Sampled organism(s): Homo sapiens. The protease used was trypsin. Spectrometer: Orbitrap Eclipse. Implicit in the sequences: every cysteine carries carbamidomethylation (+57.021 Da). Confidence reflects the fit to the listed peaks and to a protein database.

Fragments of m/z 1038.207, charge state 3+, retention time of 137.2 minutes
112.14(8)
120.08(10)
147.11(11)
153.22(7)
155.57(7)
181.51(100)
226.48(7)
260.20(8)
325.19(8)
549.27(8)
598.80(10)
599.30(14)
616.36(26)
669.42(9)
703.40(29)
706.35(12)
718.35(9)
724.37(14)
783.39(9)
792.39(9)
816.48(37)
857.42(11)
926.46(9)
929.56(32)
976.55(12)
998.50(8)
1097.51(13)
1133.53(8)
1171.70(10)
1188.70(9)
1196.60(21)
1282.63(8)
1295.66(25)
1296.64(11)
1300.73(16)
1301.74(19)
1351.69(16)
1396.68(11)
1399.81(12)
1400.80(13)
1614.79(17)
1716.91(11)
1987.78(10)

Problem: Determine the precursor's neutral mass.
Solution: Evaluating 3 × (m/z − 1.00728) gives 3111.599 Da.

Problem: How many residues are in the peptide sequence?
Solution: Its length is 29 residues.

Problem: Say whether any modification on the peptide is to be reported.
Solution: Negative.

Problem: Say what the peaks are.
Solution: 120.08 [imm. F], 147.11 [y1], 260.20 [y2], 549.27 [b10++], 598.80 [b11++], 616.36 [y6], 703.40 [y7], 718.35 [b14-H2O++], 724.37 [b6], 816.48 [y8], 857.42 [b16++], 926.46 [b8], 929.56 [y9], 1097.51 [b10], 1171.70 [y11], 1196.60 [b11], 1295.66 [b12], 1300.73 [y12], 1396.68 [b13], 1399.81 [y13], 1400.80 [y13 M+1], 1716.91 [y16]

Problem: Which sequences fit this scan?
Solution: FPQHTIMAGNVVTGEMVEELILSGADIIK - 99%

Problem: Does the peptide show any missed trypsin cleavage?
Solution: Missed sites: 0.